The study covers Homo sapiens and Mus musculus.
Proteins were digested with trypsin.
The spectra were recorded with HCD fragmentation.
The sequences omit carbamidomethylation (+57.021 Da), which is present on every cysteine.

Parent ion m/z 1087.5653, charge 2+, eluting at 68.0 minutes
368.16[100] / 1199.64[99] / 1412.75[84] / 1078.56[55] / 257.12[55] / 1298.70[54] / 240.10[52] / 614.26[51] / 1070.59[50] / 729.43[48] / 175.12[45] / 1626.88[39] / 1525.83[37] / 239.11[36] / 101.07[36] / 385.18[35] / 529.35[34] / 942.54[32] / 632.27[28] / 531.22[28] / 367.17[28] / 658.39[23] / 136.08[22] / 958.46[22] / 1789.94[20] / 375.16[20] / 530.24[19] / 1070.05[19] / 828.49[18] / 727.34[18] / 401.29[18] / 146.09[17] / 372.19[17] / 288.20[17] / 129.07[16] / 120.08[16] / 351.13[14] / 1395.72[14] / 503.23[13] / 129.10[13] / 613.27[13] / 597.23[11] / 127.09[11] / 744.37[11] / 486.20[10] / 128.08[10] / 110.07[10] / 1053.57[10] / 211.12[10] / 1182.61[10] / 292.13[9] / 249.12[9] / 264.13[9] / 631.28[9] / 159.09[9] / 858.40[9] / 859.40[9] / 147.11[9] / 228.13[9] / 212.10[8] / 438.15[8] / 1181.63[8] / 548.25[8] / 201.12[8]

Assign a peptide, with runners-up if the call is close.
#1 QQQYTLNVEQNVAEQLLR | 99%

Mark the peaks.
[(101.07, "a1"), (136.08, "imm(Y)"), (175.12, "y1"), (228.13, "int. LN"), (239.11, "b2-18"), (240.10, "b2-17"), (257.12, "b2"), (264.13, "int. QY-28"), (288.20, "y2"), (292.13, "int. QY"), (367.17, "b3-18"), (368.16, "b3-17"), (385.18, "b3"), (401.29, "y3"), (529.35, "y4"), (530.24, "b4-18"), (531.22, "b4-17"), (548.25, "b4"), (631.28, "b5-18"), (632.27, "b5-17"), (658.39, "y5"), (729.43, "y6"), (744.37, "b6-18"), (828.49, "y7"), (858.40, "b7-18"), (859.40, "b7-17"), (942.54, "y8"), (958.46, "b8-17"), (1053.57, "y9-17"), (1070.59, "y9"), (1078.56, "parent-18^2"), (1181.63, "y10-18"), (1182.61, "y10-17"), (1199.64, "y10"), (1298.70, "y11"), (1395.72, "y12-17"), (1412.75, "y12"), (1525.83, "y13"), (1626.88, "y14"), (1789.94, "y15")]

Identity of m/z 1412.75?
m/z 1412.75 = y12; the last 12 residues (NVEQNVAEQLLR), charge 1+.

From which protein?
Dynactin associated protein (Dynap, Q9D7M5, Mus musculus), residues 5 to 22; it is shared, with other genes numbering 1.

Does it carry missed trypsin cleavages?
None present.